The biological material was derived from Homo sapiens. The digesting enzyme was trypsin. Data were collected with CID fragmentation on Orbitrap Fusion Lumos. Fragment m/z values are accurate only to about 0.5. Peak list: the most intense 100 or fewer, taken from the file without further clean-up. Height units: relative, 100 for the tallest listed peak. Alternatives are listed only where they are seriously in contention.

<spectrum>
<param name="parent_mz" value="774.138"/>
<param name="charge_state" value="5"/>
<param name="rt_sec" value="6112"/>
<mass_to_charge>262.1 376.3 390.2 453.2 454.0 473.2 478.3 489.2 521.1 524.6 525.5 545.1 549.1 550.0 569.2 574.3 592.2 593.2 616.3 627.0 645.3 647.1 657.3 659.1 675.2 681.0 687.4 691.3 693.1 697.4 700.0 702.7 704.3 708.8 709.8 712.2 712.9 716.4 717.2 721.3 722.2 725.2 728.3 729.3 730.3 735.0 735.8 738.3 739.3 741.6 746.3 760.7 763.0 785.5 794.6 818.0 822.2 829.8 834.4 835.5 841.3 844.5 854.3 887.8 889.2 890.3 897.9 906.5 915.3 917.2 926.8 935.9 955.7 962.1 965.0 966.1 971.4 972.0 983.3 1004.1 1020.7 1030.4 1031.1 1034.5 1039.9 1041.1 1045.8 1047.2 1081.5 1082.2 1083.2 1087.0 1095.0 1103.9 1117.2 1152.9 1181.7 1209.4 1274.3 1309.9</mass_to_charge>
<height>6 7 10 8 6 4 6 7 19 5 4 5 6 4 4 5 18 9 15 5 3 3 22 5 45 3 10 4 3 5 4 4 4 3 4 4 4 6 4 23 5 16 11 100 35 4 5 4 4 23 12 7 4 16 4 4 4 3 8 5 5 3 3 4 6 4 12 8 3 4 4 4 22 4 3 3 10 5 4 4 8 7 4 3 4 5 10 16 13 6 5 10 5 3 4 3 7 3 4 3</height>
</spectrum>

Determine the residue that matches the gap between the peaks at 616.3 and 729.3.
Observed 113.0, residue mass 113.1, matched to leucine or isoleucine (L/I).

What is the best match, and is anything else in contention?
(+229.16)-VTDALPEPEPPGAMAAS(+79.97)EDEEEEEEALEAMQSR - 99%

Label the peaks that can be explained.
262.1 = y(2) | 390.2 = y(3) | 521.1 = y(4) | 592.2 = y(5) | 593.2 = y(5) iso1 | 616.3 = b(4) | 704.3 = y(6)-NH3 | 721.3 = y(6) | 722.2 = y(6) iso1 | 729.3 = b(5) | 730.3 = b(5) iso1 | 834.4 = y(7) | 835.5 = y(7) iso1 | 897.9 = y(15)(2+) | 1045.8 = y(17)(2+) | 1081.5 = y(18)(2+)

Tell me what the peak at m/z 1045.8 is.
For m/z 1045.8, the assignment is y(17)(2+): the last 17 residues (SEDEEEEEEALEAMQSR), charge 2+.